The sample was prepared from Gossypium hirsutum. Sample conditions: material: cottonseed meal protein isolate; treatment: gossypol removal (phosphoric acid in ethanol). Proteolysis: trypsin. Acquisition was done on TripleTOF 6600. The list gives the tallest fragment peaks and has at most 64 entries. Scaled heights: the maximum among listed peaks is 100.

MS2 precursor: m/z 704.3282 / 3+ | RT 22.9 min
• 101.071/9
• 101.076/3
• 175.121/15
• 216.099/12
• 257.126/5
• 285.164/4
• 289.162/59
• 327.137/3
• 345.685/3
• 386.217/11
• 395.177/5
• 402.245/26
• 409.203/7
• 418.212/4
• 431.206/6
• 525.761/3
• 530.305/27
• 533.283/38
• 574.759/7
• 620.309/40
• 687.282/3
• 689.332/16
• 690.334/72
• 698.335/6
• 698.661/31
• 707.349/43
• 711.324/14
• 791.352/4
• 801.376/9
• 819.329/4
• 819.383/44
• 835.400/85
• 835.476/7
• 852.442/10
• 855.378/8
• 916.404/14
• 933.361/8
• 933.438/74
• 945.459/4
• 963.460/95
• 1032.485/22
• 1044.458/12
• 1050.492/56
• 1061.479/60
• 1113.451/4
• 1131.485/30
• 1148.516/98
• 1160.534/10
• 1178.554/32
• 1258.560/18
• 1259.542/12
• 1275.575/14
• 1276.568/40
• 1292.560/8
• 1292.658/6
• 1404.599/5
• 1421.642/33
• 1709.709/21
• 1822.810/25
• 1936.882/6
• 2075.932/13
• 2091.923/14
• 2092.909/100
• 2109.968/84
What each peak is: 101.07 is imm(Q), 175.12 is y1, 216.10 is internal SQ, 257.13 is internal QQ, 285.16 is b2, 289.16 is y2, 386.22 is b3, 402.25 is y3, 409.20 is b7-H2O++, 418.21 is b7++, 525.76 is b9++, 530.31 is y4, 533.28 is b4, 574.76 is y9++, 620.31 is b5, 689.33 is b6-H2O, 690.33 is y5, 698.34 is p-H2O+++, 698.66 is p-NH3+++, 707.35 is b6, 711.32 is b12++, 791.35 is b13++, 801.38 is y6-H2O, 819.38 is y6, 835.40 is b7, 855.38 is b14++, 916.40 is y7-NH3, 933.44 is y7, 945.46 is b8-H2O, 963.46 is b8, 1032.49 is b9-H2O, 1044.46 is y8-NH3, 1050.49 is b9, 1061.48 is y8, 1131.49 is y9-NH3, 1148.52 is y9, 1160.53 is b10-H2O, 1178.55 is b10, 1258.56 is y10-H2O, 1259.54 is y10-NH3, 1275.58 is b11-NH3, 1276.57 is y10, 1404.60 is b12-NH3, 1421.64 is b12, 1709.71 is b14, 1822.81 is b15, 1936.88 is b16
First choice: RQTFSSQQSQNEC[+57.0215]QINR
Probability: 99%
PTMs: carbamidomethylation on C13 | Calculated monoisotopic mass: 2109.9610 Da | Precursor error: +0.8 ppm | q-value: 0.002 | Protein: Legumin A (LEGA, P09802) | Precursor neutral mass: 2109.963 Da | Specificity: one end was not made by the enzyme | Residues whose order the peaks leave open: R1-Q2